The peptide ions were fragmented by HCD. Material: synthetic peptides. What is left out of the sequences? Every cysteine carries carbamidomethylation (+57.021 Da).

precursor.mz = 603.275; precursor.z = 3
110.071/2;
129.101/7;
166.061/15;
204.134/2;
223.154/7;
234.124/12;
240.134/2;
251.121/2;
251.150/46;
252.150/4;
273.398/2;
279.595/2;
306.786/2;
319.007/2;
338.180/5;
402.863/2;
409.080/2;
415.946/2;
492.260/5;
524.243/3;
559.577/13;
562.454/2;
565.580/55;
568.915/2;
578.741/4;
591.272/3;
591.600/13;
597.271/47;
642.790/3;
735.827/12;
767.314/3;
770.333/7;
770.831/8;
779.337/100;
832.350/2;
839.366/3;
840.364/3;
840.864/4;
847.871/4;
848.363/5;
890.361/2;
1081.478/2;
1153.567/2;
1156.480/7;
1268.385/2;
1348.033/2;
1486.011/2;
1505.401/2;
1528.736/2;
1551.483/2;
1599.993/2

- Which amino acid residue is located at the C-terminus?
  Lysine (K)

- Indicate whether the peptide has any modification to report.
  No modifications to list.

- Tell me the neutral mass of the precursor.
  Computed: 1806.803 Da. Method: (m/z − 1.00728) × 3.

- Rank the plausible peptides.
  IHSGEKPYECDKCGK (confidence 0.99)

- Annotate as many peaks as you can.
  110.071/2 H immonium;
129.101/7 y1-H2O+;
166.061/15 ?;
204.134/2 y2+;
223.154/7 a2+;
234.124/12 ?;
240.134/2 ?;
251.121/2 ?;
251.150/46 b2+;
252.150/4 ?;
273.398/2 ?;
279.595/2 ?;
306.786/2 ?;
319.007/2 ?;
338.180/5 b3+;
402.863/2 ?;
409.080/2 ?;
415.946/2 ?;
492.260/5 y4+;
524.243/3 b5+;
559.577/13 ?;
562.454/2 ?;
565.580/55 y14+++;
568.915/2 ?;
578.741/4 y9++;
591.272/3 ?;
591.600/13 ?;
597.271/47 precursor-H2O+++;
642.790/3 y10++;
735.827/12 y12++;
767.314/3 y6+;
770.333/7 y13-H2O++;
770.831/8 y13-NH3++;
779.337/100 y13++;
832.350/2 ?;
839.366/3 y14-NH3++;
840.364/3 ?;
840.864/4 ?;
847.871/4 y14++;
848.363/5 ?;
890.361/2 ?;
1081.478/2 ?;
1153.567/2 ?;
1156.480/7 y9+;
1268.385/2 ?;
1348.033/2 ?;
1486.011/2 ?;
1505.401/2 ?;
1528.736/2 ?;
1551.483/2 ?;
1599.993/2 ?